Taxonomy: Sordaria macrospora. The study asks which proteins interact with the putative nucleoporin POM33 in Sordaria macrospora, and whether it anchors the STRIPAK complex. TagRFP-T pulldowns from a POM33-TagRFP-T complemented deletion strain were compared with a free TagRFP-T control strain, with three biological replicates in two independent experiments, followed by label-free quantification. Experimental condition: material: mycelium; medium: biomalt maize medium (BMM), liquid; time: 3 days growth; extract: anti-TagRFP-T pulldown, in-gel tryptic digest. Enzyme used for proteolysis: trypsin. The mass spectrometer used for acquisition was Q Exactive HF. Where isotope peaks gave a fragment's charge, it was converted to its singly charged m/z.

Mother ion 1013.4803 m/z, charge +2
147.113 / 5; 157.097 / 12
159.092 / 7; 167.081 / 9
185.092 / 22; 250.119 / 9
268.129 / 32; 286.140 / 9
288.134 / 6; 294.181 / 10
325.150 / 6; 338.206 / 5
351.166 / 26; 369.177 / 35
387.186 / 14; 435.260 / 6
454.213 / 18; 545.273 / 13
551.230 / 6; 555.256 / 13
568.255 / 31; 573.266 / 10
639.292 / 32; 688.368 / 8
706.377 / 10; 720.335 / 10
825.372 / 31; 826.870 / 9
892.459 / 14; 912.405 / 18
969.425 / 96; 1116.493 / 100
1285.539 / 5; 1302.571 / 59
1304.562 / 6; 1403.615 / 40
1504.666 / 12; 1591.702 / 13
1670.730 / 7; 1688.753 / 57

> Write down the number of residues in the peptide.
The peptide is 17 residues long.

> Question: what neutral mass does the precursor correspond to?
Computed: 2024.946 Da. Method: (m/z − 1.00728) × 2.

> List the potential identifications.
  (-17.03)-QLIPSTTWFGSWANC(+57.02)FK, 0.99

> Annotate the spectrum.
{"y1": 147.113, "y2": 294.181, "y3": 454.213, "y4": 568.255, "y5": 639.292, "y6": 825.372, "y7": 912.405, "y8": 969.425, "y9": 1116.493, "y10": 1302.571, "y11": 1403.615, "y12": 1504.666, "y13": 1591.702, "y14": 1688.753, "b3": 338.206, "b4": 435.260, "y4-NH3": 551.230, "y10-NH3": 1285.539, "y14-H2O": 1670.730, "b7-H2O": 706.377, "b8-H2O": 892.459, "int. PS-CO": 157.097, "int. PS-H2O": 167.081, "int. PS": 185.092, "int. PST-H2O": 268.129, "int. PST": 286.140, "int. TW": 288.134, "int. PSTT": 387.186, "int. PSTTW": 573.266, "int. PSTTWF": 720.335, "imm W": 159.092}

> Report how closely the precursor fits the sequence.
Calc. m/z 1013.4800, error +0.3 ppm.

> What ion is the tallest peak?
The peak at m/z 1116.493 comes from y9, that is, the last 9 residues (FGSWANCFK), charge 1+.

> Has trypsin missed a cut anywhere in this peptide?
None present.

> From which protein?
Major facilitator superfamily (MFS) profile domain-containing protein (SMACR_06024, A0A8S8ZBG8), residues 277 to 293.